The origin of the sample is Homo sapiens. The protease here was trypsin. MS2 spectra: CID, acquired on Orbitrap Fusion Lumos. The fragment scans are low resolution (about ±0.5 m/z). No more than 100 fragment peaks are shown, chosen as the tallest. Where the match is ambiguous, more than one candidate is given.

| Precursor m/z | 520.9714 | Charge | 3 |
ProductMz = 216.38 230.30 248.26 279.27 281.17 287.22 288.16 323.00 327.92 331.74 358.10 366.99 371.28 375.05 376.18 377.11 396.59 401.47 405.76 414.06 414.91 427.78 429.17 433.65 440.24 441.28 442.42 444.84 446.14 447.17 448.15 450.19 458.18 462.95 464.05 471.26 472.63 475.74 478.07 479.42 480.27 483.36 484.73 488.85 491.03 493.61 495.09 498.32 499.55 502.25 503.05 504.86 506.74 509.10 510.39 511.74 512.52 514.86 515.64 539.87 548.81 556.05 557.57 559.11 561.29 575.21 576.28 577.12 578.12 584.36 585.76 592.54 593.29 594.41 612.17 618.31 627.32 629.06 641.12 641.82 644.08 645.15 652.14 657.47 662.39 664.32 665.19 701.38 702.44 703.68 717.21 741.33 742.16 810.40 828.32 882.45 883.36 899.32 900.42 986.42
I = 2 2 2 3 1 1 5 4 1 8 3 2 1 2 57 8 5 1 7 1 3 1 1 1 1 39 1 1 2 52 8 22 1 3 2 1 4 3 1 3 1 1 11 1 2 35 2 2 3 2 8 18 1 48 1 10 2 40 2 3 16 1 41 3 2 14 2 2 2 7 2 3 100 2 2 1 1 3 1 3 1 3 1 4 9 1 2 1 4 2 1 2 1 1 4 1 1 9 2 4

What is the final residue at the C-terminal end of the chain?
That is lysine (K).

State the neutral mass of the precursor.
The value is 1559.892 Da, the product of (m/z − 1.00728) and 3.

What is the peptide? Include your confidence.
(tmt)-VEVPSSASQAK(tmt)
How sure: 99%
Lower-ranked matches: none

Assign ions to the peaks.
331.74: y4^2; 376.18: y1; 377.11: y1 isotope; 441.28: b7-H2O^2; 447.17: y2; 448.15: y2 isotope; 450.19: b7^2; 484.73: b8-H2O^2; 493.61: b8^2; 514.86: parent-H2O^3; 548.81: b9-H2O^2; 557.57: b9^2; 575.21: y3; 576.28: y3 isotope; 593.29: b10^2; 662.39: y4; 741.33: b5; 742.16: b5 isotope; 828.32: b6; 899.32: b7; 900.42: b7 isotope; 986.42: b8

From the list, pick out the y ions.
y1, y2, y3 and y4.

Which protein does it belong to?
Isoform 2 of 28S rRNA (cytosine-C(5))-methyltransferase (NSUN5, Q96P11-2), residues 425 to 435.

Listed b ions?
b5, b6, b7, b8, b9 and b10.

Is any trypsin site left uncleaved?
None were missed.